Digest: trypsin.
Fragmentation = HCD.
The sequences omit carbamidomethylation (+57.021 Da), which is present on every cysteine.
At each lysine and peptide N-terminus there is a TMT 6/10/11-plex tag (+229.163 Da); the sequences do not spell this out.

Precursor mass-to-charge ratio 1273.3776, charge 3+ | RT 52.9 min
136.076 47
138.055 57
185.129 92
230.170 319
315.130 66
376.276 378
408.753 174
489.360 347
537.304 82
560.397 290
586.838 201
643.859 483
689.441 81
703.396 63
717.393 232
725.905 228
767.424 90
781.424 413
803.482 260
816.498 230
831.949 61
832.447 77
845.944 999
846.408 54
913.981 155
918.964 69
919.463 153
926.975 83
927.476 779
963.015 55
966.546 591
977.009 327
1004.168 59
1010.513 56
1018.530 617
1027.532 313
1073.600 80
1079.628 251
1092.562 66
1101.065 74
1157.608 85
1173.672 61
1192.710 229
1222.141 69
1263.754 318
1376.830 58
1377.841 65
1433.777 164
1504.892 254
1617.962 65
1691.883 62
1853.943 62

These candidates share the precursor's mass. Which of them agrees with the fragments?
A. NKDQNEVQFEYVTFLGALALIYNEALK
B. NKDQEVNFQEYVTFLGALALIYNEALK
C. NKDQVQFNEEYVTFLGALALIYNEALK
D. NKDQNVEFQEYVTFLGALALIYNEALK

B - NKDQEVNFQEYVTFLGALALIYNEALK.

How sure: secure
Identified fragments: 136.076 is immonium Y, 185.129 is AL internal, 230.170 is whole tag, 315.130 is NEA internal, 376.276 is y1, 408.753 is b3(2+), 489.360 is y2, 537.304 is b5(2+), 560.397 is y3, 586.838 is b6(2+), 643.859 is b7(2+), 689.441 is y4, 717.393 is b8(2+), 781.424 is b9(2+), 803.482 is y5, 816.498 is b3, 845.944 is b10(2+), 918.964 is b11-NH3(2+), 927.476 is b11(2+), 966.546 is y6, 977.009 is b12(2+), 1018.530 is b13-H2O(2+), 1027.532 is b13(2+), 1073.600 is b5, 1079.628 is y7, 1092.562 is b14-NH3(2+), 1101.065 is b14(2+), 1157.608 is b15(2+), 1192.710 is y8, 1263.754 is y9, 1376.830 is y10, 1377.841 is y10+i, 1433.777 is b8, 1504.892 is y12, 1853.943 is b11